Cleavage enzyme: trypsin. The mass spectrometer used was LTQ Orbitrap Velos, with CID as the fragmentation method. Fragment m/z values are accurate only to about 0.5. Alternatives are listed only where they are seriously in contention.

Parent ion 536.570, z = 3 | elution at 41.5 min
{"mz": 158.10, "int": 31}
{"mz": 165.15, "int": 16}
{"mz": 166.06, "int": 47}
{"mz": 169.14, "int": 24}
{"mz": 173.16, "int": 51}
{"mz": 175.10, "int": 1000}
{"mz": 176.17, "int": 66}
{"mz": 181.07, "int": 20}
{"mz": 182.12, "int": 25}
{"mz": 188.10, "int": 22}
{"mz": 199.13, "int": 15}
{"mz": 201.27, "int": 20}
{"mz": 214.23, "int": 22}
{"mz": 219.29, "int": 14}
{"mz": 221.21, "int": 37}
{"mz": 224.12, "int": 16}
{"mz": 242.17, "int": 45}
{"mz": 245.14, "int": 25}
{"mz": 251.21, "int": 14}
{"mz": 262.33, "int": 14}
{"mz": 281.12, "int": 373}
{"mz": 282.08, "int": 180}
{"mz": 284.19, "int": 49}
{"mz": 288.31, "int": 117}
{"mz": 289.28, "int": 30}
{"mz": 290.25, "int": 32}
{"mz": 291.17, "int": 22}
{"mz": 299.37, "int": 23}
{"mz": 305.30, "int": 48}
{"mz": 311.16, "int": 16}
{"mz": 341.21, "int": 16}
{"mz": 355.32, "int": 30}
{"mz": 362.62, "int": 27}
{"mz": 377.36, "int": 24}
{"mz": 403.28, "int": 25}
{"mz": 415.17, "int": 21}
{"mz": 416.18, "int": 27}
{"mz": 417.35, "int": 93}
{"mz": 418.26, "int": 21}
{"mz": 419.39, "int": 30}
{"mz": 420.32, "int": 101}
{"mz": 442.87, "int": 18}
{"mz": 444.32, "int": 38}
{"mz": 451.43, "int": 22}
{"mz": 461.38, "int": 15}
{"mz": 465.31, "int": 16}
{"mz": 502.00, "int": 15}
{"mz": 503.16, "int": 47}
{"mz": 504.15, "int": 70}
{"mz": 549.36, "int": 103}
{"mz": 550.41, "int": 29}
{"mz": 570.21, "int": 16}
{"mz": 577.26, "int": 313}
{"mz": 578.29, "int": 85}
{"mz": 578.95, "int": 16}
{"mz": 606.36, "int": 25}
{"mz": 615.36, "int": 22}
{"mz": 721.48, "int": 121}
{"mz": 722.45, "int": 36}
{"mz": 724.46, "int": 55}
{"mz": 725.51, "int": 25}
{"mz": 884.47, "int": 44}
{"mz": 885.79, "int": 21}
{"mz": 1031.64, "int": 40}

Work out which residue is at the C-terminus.
Arginine (R).

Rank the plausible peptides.
[iTRAQ8plex]-DEGDYM[Oxidation]C[Carbamidomethyl]ELR - confident, 99%

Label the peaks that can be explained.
{"175.10": "y1", "288.31": "y2", "417.35": "y3", "418.26": "y3 M+1", "420.32": "b1", "444.32": "y6(2+)", "549.36": "b2", "550.41": "b2 M+1", "577.26": "y4", "578.29": "y4 M+1", "606.36": "b3", "721.48": "b4", "722.45": "b4 M+1", "724.46": "y5", "725.51": "y5 M+1", "884.47": "b5", "1031.64": "b6"}

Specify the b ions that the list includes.
b1, b2, b3, b4, b5 and b6.